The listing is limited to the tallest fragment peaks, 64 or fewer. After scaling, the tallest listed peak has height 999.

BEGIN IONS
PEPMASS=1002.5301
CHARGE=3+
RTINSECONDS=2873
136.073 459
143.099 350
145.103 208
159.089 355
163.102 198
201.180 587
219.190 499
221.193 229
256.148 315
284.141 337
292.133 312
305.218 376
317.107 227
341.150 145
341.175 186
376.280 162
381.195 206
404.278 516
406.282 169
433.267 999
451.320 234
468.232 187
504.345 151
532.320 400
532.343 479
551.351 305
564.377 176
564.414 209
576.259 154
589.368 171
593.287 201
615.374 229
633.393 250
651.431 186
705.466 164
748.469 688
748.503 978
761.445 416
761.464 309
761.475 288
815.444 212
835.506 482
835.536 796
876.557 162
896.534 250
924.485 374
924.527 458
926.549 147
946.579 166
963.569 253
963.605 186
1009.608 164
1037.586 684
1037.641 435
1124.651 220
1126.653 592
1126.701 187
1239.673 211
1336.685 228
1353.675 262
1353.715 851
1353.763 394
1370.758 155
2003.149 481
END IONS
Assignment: (itraq8)-QVTQYISNDPWGWYQSPSK(itraq8)L
Est. probability: 99%
Modified residues: an iTRAQ 8-plex tag on the N-terminus and an iTRAQ 8-plex tag on K19; Molecular formula: C125[13C]14H205N33[15N]2O39; Calculated mass: 3004.5544 Da; Precursor error: +4.7 ppm; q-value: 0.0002; Measured neutral mass: 3004.568 Da; Order taken from the database: S7-D9, P10-W13, S16-P17, S18-L20
Labelled peaks:
mz,ion
159.09,imm. W
317.11,internal SND
433.27,b1
504.35,a2
532.34,b2
615.37,b3-H2O
633.39,b3
651.43,y3
761.45,b4
835.51,y5
924.53,b5
963.57,y6
1037.59,b6
1126.65,y7
1336.69,b9-NH3
1353.68,b9

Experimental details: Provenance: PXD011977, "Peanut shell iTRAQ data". Organism: Arachis hypogaea. Sample conditions: run type: fraction series; material: shell; extract: high-pH reversed-phase peptide fraction; itraq channels: mixed treatment conditions. The peptides come from proteins digested with trypsin. MS used: TripleTOF 5600.